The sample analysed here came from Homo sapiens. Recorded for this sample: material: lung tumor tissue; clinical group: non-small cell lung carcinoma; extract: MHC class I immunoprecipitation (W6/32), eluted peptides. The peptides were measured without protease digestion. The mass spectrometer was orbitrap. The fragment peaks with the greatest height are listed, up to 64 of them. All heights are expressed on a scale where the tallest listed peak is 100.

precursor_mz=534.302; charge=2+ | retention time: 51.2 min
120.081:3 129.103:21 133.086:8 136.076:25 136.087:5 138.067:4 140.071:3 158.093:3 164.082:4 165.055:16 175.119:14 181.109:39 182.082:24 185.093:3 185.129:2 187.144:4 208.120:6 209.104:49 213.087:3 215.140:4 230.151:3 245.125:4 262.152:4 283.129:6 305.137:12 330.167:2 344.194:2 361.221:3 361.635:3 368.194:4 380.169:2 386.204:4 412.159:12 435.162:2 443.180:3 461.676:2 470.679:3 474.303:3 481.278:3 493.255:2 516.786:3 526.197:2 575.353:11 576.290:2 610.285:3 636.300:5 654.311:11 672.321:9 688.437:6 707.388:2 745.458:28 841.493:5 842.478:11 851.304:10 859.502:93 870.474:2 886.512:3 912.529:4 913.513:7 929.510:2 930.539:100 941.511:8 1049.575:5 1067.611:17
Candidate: HANGLTLVSR (0.99)
Modified residues: none
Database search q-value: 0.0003
Marked peaks:
* 158.093 = y1-NH3
* 175.119 = y1
* 181.109 = a2
* 187.144 = int LT-CO
* 209.104 = b2
* 215.140 = int LT
* 245.125 = y2-NH3
* 262.152 = y2
* 305.137 = b3-H2O
* 344.194 = y3-NH3
* 361.221 = y3
* 380.169 = b4
* 386.204 = int NGLT
* 474.303 = y4
* 493.255 = b5
* 575.353 = y5
* 576.290 = b6-H2O
* 688.437 = y6
* 707.388 = b7
* 745.458 = y7
* 841.493 = y8-H2O
* 842.478 = y8-NH3
* 859.502 = y8
* 912.529 = y9-H2O
* 913.513 = y9-NH3
* 930.539 = y9